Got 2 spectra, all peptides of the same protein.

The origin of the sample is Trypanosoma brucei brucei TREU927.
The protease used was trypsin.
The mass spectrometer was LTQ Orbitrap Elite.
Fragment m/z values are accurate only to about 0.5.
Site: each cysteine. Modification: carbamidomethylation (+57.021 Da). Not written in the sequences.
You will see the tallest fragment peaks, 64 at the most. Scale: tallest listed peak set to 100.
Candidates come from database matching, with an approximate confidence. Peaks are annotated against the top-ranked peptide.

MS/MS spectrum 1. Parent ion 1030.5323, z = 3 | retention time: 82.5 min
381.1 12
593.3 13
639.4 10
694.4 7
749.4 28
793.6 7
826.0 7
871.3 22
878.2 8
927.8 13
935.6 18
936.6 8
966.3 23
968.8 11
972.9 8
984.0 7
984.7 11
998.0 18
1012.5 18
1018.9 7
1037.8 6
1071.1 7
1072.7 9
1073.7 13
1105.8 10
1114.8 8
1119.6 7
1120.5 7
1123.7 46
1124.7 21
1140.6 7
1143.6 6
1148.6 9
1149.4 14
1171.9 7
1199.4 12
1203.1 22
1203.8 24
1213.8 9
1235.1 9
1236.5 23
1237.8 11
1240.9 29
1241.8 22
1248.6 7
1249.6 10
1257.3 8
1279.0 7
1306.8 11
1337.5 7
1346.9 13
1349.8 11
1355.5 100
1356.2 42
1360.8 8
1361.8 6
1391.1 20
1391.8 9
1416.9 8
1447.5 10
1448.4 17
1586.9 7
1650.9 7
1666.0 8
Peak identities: 593.3: y5; 749.4: y7; 935.6: y8; 1123.7: y10; 1236.5: y11; 1349.8: y12; 1666.0: y15; 1105.8: y19 2+; 1149.4: y20 2+; 1306.8: y23 2+; 1355.5: y24 2+; 1391.1: y25 2+; 1447.5: y26 2+; 381.1: b4; 694.4: b7; 793.6: b8; 1114.8: b11; 639.4: b12 2+; 871.3: b16 2+; 984.0: b18 2+; 927.8: b17 2+ or y25 3+; 1249.6: b23 2+ or a12; 936.6: y8 iso1; 1124.7: y10 iso1
Best match: VPLAPSEVSPHYFSNDLLSTWGVFGELK
Estimated probability: 90%

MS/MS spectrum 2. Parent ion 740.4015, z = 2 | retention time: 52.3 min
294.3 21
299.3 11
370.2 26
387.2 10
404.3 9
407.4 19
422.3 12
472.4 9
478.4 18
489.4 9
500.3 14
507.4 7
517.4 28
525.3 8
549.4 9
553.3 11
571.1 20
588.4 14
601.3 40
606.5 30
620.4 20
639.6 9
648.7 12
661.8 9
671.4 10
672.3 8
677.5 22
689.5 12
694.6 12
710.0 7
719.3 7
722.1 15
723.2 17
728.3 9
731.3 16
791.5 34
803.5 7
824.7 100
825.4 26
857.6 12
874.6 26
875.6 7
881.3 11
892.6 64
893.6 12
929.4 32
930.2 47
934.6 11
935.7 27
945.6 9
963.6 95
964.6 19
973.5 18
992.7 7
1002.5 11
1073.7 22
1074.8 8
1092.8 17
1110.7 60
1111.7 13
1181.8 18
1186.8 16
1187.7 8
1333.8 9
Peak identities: 294.3: y2; 407.4: y3; 478.4: y4; 549.4: y5; 606.5: y6; 677.5: y7; 791.5: y8; 892.6: y9; 963.6: y10; 1110.7: y11; 1181.8: y12; 299.3: b3; 370.2: b4; 517.4: b5; 588.4: b6; 689.5: b7; 803.5: b8; 874.6: b9; 1002.5: b11; 1073.7: b12; 1186.8: b13; 1333.8: b14; 945.6: y10-H2O; 500.3: b5-NH3; 671.4: b7-H2O; 857.6: b9-NH3; 489.4: a5; 893.6: y9 iso1; 964.6: y10 iso1; 1074.8: b12 iso1; 1111.7: y11 iso1; 1187.7: b13 iso1
Best match: ALNAFATNAGAALFK
Estimated probability: 99%

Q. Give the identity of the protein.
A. Uncharacterized protein (Tb10.70.3790, Q38BN8).

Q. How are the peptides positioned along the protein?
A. VPLAPSEVSPHYFSNDLLSTWGVFGELK (182-209), ALNAFATNAGAALFK (422-436).

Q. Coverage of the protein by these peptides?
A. That is 43 of 498 residues, so 9%.